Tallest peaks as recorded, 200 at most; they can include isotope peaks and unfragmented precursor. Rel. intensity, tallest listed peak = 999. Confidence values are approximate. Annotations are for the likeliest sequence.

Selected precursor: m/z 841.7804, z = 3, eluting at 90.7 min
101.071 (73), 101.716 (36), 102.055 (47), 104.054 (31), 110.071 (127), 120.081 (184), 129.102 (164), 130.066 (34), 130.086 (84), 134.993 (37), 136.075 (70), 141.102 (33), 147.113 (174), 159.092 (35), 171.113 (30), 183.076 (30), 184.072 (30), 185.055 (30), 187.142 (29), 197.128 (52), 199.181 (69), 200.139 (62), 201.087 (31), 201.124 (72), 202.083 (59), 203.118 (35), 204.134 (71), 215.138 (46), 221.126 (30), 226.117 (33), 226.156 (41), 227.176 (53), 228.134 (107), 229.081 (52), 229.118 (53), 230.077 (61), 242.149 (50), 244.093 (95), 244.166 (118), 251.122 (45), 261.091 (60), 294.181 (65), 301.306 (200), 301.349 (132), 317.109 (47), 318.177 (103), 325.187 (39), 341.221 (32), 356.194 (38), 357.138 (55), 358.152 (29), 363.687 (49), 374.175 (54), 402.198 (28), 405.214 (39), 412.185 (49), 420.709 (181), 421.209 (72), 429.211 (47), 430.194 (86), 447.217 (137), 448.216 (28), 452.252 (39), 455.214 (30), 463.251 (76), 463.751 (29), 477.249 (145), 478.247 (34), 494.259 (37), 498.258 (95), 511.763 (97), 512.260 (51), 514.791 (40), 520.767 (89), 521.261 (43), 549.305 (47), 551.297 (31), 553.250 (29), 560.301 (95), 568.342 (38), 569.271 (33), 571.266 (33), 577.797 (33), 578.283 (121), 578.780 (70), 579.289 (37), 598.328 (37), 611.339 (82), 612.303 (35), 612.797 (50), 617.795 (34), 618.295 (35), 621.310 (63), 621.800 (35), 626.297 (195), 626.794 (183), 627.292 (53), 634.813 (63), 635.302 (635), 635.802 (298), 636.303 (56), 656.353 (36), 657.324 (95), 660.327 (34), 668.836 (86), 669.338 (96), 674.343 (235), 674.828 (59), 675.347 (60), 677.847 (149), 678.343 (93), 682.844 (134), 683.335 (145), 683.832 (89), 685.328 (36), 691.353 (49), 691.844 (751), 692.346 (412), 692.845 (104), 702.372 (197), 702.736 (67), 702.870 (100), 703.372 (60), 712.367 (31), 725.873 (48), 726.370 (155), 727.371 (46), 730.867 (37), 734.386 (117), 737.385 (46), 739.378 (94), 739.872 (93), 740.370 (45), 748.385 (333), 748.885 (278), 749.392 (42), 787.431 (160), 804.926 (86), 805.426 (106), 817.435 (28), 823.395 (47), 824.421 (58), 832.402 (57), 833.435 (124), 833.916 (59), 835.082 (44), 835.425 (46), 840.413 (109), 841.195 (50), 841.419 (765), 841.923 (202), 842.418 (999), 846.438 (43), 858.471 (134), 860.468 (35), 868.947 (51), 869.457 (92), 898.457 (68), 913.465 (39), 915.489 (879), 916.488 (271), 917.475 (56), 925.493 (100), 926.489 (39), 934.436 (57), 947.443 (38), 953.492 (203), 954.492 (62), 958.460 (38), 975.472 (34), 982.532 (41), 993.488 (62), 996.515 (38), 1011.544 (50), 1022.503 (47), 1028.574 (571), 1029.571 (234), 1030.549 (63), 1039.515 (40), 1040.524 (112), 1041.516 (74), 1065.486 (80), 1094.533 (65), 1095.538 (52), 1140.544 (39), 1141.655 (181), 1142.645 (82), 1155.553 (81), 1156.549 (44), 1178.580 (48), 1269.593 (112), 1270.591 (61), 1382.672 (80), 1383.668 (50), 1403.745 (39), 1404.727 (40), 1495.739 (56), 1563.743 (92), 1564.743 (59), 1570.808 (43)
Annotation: [(147.113, "y1"), (204.134, "y2"), (318.177, "y3"), (447.217, "y4"), (560.301, "y5"), (674.343, "y6"), (787.431, "y7"), (858.471, "y8"), (915.489, "y9"), (1028.574, "y10"), (514.791, "y10++"), (1141.655, "y11"), (498.258, "b4"), (611.339, "b5"), (726.370, "b6"), (363.687, "b6++"), (420.709, "b7++"), (953.492, "b8"), (477.249, "b8++"), (1040.524, "b9"), (520.767, "b9++"), (1155.553, "b10"), (578.283, "b10++"), (1269.593, "b11"), (635.302, "b11++"), (1382.672, "b12"), (691.844, "b12++"), (748.385, "b13++"), (804.926, "b14++"), (833.435, "b15++"), (868.947, "b16++"), (925.493, "b17++"), (982.532, "b18++"), (129.102, "y1-H2O"), (130.086, "y1-NH3"), (429.211, "y4-H2O"), (430.194, "y4-NH3"), (657.324, "y6-NH3"), (898.457, "y9-NH3"), (1011.544, "y10-NH3"), (823.395, "b7-NH3"), (1022.503, "b9-H2O"), (511.763, "b9-H2O++"), (569.271, "b10-H2O++"), (626.297, "b11-H2O++"), (682.844, "b12-H2O++"), (683.335, "b12-NH3++"), (739.378, "b13-H2O++"), (824.421, "b15-H2O++"), (1030.549, "b19-NH3++"), (171.113, "int IG"), (199.181, "int LL-CO"), (200.139, "int NI-CO"), (201.124, "int IS"), (202.083, "int DN-CO"), (227.176, "int LL"), (228.134, "int NI"), (229.118, "int LD"), (230.077, "int DN"), (242.149, "int IGA"), (244.093, "int EN"), (317.109, "int SN[+0.9840]N"), (356.194, "int GAIN"), (102.055, "imm E"), (110.071, "imm H"), (120.081, "imm F"), (421.209, "b7++ iso1"), (512.260, "b9-H2O++ iso1"), (578.780, "b10++ iso1"), (626.794, "b11-H2O++ iso1"), (627.292, "b11-H2O++ iso2"), (635.802, "b11++ iso1"), (636.303, "b11++ iso2"), (675.347, "y6 iso1"), (683.832, "b12-NH3++ iso1"), (692.346, "b12++ iso1"), (692.845, "b12++ iso2"), (727.371, "b6 iso1"), (748.885, "b13++ iso1"), (749.392, "b13++ iso2"), (805.426, "b14++ iso1"), (916.488, "y9 iso1"), (954.492, "b8 iso1"), (1029.571, "y10 iso1"), (1156.549, "b10 iso1"), (1270.591, "b11 iso1"), (1383.668, "b12 iso1")]
Peptide: FRGHLDNISN[+0.9840]NLLIGAINIENGK
Est. probability: 98%
Theoretical neutral mass: 2522.3241 Da | Backbone bonds with an ion: 19 of 22 | Precursor neutral mass: 2522.319 Da | Stretches of unproven order: F1-H4

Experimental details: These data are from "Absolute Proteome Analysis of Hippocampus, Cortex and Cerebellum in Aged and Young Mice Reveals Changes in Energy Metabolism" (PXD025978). Species: Mus musculus. Experimental condition: strain: C57BL/10J; extract: SDS lysate, MED FASP LysC and trypsin digest. The digesting enzyme was trypsin. Acquired on Q Exactive HF with HCD.